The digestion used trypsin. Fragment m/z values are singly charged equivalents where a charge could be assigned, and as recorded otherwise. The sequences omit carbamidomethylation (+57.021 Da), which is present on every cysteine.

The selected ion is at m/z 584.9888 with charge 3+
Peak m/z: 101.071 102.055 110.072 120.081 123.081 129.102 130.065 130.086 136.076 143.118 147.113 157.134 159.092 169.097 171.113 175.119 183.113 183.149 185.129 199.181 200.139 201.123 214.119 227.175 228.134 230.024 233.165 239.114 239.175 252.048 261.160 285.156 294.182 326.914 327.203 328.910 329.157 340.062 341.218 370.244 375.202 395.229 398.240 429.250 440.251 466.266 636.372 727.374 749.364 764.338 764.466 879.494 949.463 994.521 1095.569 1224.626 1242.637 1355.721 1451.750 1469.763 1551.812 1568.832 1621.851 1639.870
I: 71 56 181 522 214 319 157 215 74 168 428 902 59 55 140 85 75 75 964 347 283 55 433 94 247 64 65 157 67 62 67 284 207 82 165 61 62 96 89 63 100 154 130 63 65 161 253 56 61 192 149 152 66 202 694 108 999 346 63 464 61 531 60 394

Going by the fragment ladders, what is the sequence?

Precursor at m/z 584.9888 and 3+, hence neutral mass 1751.945 Da.

y series, read from the C-terminus, beginning at water plus a proton (19.018):
y1 147.113: +128.095 = K
y2 294.182: +147.069 = F
y3 395.229: +101.047 = T
y4 466.266: +71.037 = A
y6 636.372: +170.106 = a gap that may be A + V, or G + L/I (this step gives no order)
y7 764.466: +128.094 = K
y8 879.494: +115.028 = D
y9 994.521: +115.027 = D
y10 1095.569: +101.048 = T
y11 1242.637: +147.068 = F
y12 1355.721: +113.084 = L/I
y13 1469.763: +114.042 = N
y14 1568.832: +99.069 = V
y15 1639.870: +71.038 = A
From the final y ion to the full peptide (MH+): 113.08 = L/I

We read the b series from the N-terminus, starting from a proton (1.007):
b2 185.129: +184.122 = a gap that may be A + L/I (this step gives no order)
b4 398.240: +213.111 = a gap that may be G + R, or N + V (this step gives no order)

Sequence with mass gaps: LAVNLFTDDK[170.106 Da]ATFK. L = Leu or Ile.

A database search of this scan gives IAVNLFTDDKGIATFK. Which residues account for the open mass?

170.106 = GI (calculated 170.106)
Its calculated mass is 1751.946 Da, and the precursor gives 1751.945.

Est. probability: 0.99
Explained peaks: {"y1 +K": 147.113, "y2 +F": 294.182, "y3 +T": 395.229, "y4 +A": 466.266, "y6 +GI": 636.372, "y7 +K": 764.466, "y8 +D": 879.494, "y8++": 440.251, "y9 +D": 994.521, "y10 +T": 1095.569, "y11 +F": 1242.637, "y12 +L": 1355.721, "y13 +N": 1469.763, "y14 +V": 1568.832, "y15 +A": 1639.870, "b2 +IA": 185.129, "b4 +VN": 398.240, "y1-H2O": 129.102, "y1-NH3": 130.086, "y11-H2O": 1224.626, "y13-H2O": 1451.750, "y14-NH3": 1551.812, "y15-H2O": 1621.851, "a2": 157.134, "a4": 370.244, "int(AV-CO)": 143.118, "int(AV)": 171.113, "int(NL-CO)": 200.139, "int(VN)": 214.119, "int(NL)": 228.134, "int(LF-CO)": 233.165, "int(LF)": 261.160, "int(AVN)": 285.156, "int(VNL)": 327.203, "int(NLF)": 375.202, "Imm-F": 120.081}